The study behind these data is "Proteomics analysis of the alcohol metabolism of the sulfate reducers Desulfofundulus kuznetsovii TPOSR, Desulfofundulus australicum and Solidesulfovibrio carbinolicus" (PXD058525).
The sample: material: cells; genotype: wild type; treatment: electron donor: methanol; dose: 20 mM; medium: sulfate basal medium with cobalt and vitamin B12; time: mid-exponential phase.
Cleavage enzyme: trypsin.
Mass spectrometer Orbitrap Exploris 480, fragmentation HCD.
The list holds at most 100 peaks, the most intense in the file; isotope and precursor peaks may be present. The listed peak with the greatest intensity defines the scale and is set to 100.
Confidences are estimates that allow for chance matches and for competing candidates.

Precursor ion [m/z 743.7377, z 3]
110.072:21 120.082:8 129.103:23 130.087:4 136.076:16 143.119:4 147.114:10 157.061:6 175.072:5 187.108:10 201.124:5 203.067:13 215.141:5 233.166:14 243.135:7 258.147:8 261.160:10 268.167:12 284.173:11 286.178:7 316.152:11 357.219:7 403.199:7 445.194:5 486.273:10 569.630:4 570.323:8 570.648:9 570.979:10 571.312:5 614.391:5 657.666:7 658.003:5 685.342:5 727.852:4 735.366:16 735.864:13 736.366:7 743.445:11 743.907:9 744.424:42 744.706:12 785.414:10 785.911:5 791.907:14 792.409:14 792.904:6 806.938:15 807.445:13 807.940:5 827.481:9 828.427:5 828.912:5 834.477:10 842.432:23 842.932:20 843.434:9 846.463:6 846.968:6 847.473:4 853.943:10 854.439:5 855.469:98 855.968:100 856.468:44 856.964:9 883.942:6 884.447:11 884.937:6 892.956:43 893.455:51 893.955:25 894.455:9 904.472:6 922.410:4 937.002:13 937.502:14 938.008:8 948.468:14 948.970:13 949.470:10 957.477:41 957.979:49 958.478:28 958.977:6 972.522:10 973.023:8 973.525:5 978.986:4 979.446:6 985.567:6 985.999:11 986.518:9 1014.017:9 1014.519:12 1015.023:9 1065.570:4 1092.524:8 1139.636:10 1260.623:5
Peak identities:
y16²⁺ 855.469
y17²⁺ 937.002
y18²⁺ 972.522
y20²⁺ 1065.570
b2 187.108
b3 286.178
b4 357.219
b8 827.481
b16²⁺ 806.938
y16-H2O²⁺ 846.463
b3-H2O 268.167
internal SVA 258.147
imm. Y 136.076
b16²⁺ iso1 807.445
b16²⁺ iso2 807.940
y16-H2O²⁺ iso1 846.968
y16-H2O²⁺ iso2 847.473
y16²⁺ iso1 855.968
y16²⁺ iso2 856.468
y16²⁺ iso3 856.964
y17²⁺ iso1 937.502
y17²⁺ iso2 938.008
y18²⁺ iso1 973.023
y18²⁺ iso2 973.525
Match: VSVAYPPLSSDKGTPLLSQNR - 0.99
Intensity explained: 32% | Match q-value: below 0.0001 | Protein: B12-binding domain-containing radical SAM protein (C3Y92_03580, A0A4P6HGX7) | Observed mass: 2228.191 Da | Order taken from the database: P6-L8, S9-L16, L17-R21